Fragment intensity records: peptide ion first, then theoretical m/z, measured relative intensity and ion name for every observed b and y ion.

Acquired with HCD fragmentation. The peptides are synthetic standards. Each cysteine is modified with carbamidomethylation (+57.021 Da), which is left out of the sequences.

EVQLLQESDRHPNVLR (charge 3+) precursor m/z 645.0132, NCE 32
mz:175.119 int:12 <y1>
mz:229.118 int:10 <b2>
mz:288.203 int:1 <y2>
mz:299.687 int:9 <y5^2>
mz:357.177 int:21 <b3>
mz:387.271 int:2 <y3>
mz:446.267 int:27 <y7^2>
mz:470.261 int:6 <b4>
mz:501.314 int:3 <y4>
mz:503.781 int:2 <y8^2>
mz:547.297 int:18 <y9^2>
mz:598.367 int:16 <y5>
mz:611.818 int:26 <y10^2>
mz:668.336 int:2 <b11^2>
mz:675.847 int:72 <y11^2>
mz:732.389 int:100 <y12^2>
mz:735.426 int:6 <y6>
mz:788.931 int:78 <y13^2>
mz:852.961 int:70 <y14^2>
mz:891.527 int:2 <y7>
mz:902.495 int:2 <y15^2>

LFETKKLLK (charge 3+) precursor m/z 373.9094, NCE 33
mz:147.113 int:100 <y1>
mz:260.197 int:43 <y2>
mz:261.160 int:10 <b2>
mz:315.239 int:2 <y5^2>
mz:365.763 int:25 <y6^2>
mz:373.281 int:34 <y3>
mz:430.284 int:11 <y7^2>
mz:501.376 int:43 <y4>
mz:503.818 int:43 <y8^2>
mz:629.471 int:24 <y5>
mz:730.519 int:58 <y6>
mz:747.440 int:18 <b6>
mz:859.561 int:19 <y7>
mz:860.524 int:16 <b7>

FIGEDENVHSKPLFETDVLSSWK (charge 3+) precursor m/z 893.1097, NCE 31
mz:147.113 int:32 <y1>
mz:261.160 int:54 <b2>
mz:318.181 int:16 <b3>
mz:333.192 int:30 <y2>
mz:420.224 int:26 <y3>
mz:468.245 int:10 <y8^2>
mz:507.256 int:52 <y4>
mz:562.251 int:6 <b5>
mz:620.340 int:30 <y5>
mz:711.369 int:14 <y12^2>
mz:719.409 int:34 <y6>
mz:775.417 int:10 <y13^2>
mz:834.436 int:14 <y7>
mz:887.462 int:26 <y15^2>
mz:935.483 int:38 <y8>
mz:936.996 int:8 <y16^2>
mz:1041.464 int:10 <b9>
mz:1058.539 int:14 <y18^2>
mz:1064.526 int:28 <y9>
mz:1086.036 int:10 <b19^2>
mz:1116.053 int:10 <y19^2>
mz:1180.574 int:8 <y20^2>
mz:1209.085 int:100 <y21^2>
mz:1211.594 int:32 <y10>
mz:1256.591 int:10 <b11>
mz:1265.627 int:8 <y22^2>
mz:1324.678 int:8 <y11>
mz:1353.643 int:10 <b12>
mz:1421.731 int:76 <y12>
mz:1549.826 int:10 <y13>
mz:1636.858 int:10 <y14>
mz:1773.917 int:6 <y15>

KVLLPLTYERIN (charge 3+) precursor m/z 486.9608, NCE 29
mz:133.061 int:16 <y1>
mz:228.171 int:3 <b2>
mz:246.145 int:3 <y2>
mz:276.199 int:14 <b5^2>
mz:332.741 int:2 <b6^2>
mz:341.255 int:6 <b3>
mz:347.680 int:18 <y5^2>
mz:383.265 int:6 <b7^2>
mz:398.203 int:8 <y6^2>
mz:402.246 int:16 <y3>
mz:454.339 int:100 <b4>
mz:503.272 int:5 <y8^2>
mz:531.289 int:59 <y4>
mz:551.392 int:40 <b5>
mz:607.369 int:6 <b10^2>
mz:663.911 int:1 <b11^2>
mz:664.476 int:47 <b6>
mz:694.352 int:85 <y5>
mz:765.523 int:13 <b7>
mz:795.400 int:78 <y6>
mz:908.484 int:6 <y7>

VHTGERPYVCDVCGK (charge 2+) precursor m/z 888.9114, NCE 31
mz:147.113 int:9 <y1>
mz:204.134 int:46 <y2>
mz:237.135 int:74 <b2>
mz:338.182 int:17 <b3>
mz:364.165 int:100 <y3>
mz:463.233 int:41 <y4>
mz:524.246 int:5 <b5>
mz:578.260 int:12 <y5>
mz:657.798 int:41 <b11^2>
mz:680.347 int:18 <b6>
mz:707.333 int:21 <b12^2>
mz:738.291 int:21 <y6>
mz:770.848 int:27 <y13^2>
mz:787.348 int:21 <b13^2>
mz:815.859 int:8 <b14^2>
mz:837.359 int:5 <y7>
mz:839.377 int:32 <y14^2>
mz:940.464 int:7 <b8>
mz:1039.532 int:22 <b9>
mz:1097.475 int:13 <y9>
mz:1199.563 int:6 <b10>
mz:1253.577 int:7 <y10>
mz:1314.590 int:90 <b11>
mz:1413.658 int:36 <b12>
mz:1439.641 int:15 <y12>
mz:1540.688 int:30 <y13>
mz:1573.689 int:4 <b13>
mz:1630.710 int:4 <b14>